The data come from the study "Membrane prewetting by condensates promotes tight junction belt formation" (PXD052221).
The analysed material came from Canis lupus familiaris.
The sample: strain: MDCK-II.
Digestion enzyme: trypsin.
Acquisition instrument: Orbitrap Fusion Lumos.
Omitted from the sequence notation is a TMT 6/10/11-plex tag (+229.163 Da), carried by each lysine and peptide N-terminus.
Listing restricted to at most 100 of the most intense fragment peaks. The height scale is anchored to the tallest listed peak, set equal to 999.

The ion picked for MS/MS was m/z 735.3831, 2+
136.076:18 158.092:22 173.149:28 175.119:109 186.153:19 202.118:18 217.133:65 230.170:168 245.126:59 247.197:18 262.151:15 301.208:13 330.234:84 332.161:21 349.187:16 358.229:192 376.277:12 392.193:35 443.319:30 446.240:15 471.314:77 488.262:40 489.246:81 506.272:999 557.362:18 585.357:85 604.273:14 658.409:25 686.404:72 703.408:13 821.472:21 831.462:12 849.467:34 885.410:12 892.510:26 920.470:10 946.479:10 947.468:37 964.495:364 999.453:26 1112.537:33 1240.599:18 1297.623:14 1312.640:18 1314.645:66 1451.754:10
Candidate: QLNTYDPFSR [0.99]
Monoisotopic mass: 1468.7513 Da | Share of listed intensity explained: 88% | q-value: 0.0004 | From protein: CCAAT/enhancer-binding protein zeta (CEBPZ, A0A8C0Z613) | Residues: 692-701
Interpreted peaks: {"y1": 175.12, "y2": 262.15, "y4": 506.27, "y7": 885.41, "y8": 999.45, "y9": 1112.54, "b1": 358.23, "b2": 471.31, "b3": 585.36, "b4": 686.40, "b5": 849.47, "b6": 964.50, "y1-NH3": 158.09, "y2-NH3": 245.13, "y3-NH3": 392.19, "y4-H2O": 488.26, "y4-NH3": 489.25, "y5-NH3": 604.27, "b5-H2O": 831.46, "b6-H2O": 946.48, "b6-NH3": 947.47, "a1": 330.23, "a2": 443.32, "a3": 557.36, "a4": 658.41, "a5": 821.47, "PFS internal": 332.16, "imm. Y": 136.08, "whole tag": 230.17}